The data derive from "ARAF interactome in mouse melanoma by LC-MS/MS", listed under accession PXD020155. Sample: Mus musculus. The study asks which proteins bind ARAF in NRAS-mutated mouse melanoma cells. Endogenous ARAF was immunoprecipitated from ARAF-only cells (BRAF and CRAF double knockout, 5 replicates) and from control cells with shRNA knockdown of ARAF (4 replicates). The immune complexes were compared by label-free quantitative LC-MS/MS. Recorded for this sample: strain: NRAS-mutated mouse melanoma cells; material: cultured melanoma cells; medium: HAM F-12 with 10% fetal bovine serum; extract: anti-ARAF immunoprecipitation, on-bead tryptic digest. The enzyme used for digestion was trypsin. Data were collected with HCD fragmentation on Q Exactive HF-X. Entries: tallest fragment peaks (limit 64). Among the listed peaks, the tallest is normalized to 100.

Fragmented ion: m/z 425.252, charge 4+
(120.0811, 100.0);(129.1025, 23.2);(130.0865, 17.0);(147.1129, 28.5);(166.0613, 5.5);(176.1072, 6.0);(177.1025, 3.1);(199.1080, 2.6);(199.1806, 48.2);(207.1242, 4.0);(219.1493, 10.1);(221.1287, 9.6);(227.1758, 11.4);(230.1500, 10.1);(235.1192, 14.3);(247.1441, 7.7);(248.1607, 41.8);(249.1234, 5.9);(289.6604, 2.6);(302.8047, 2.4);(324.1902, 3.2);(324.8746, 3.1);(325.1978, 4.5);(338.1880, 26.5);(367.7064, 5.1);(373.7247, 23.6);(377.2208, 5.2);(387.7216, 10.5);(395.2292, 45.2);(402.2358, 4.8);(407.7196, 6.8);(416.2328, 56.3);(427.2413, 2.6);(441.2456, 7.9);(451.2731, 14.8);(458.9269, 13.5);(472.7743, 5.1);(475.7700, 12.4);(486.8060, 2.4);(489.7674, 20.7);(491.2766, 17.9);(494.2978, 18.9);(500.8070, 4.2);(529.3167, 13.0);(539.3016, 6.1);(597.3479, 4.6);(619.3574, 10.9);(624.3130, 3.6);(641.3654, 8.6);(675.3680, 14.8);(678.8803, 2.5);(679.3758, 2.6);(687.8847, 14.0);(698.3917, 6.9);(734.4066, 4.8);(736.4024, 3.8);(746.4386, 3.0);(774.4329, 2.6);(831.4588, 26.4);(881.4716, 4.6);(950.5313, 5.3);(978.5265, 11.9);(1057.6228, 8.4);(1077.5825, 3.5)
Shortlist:
1. LLPHIRGNVGFVFTK, probability 0.99
Mods: none
Chemical formula: C81H128N22O18
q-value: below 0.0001
Source protein: Large ribosomal subunit protein uL10 (Rplp0, P14869)
Residues: 78-92
Species: Mus musculus
Observed mass: 1696.979 Da
Order taken from the database: I5-N8
Matched peaks: [(120.08, "immonium F"), (199.18, "a2"), (395.23, "y3"), (248.16, "y2"), (147.11, "y1"), (129.10, "y1-H2O"), (494.30, "y4"), (491.28, "y13^3"), (130.09, "y1-NH3"), (451.27, "b8^2"), (675.37, "int PHIRGN"), (235.12, "int PH"), (687.88, "y12^2"), (458.93, "y12^3"), (529.32, "b10^2"), (227.18, "b2"), (619.36, "y11^2"), (230.15, "y2-H2O"), (219.15, "int FV-CO"), (221.13, "int FT-CO"), (641.37, "y5"), (1057.62, "b10"), (247.14, "int FV"), (698.39, "y6"), (249.12, "int FT"), (377.22, "y3-H2O"), (402.24, "b11^3"), (500.81, "b9^2"), (207.12, "int PH-CO"), (427.24, "int RGNV"), (679.38, "y12-NH3^2"), (678.88, "y12-H2O^2")]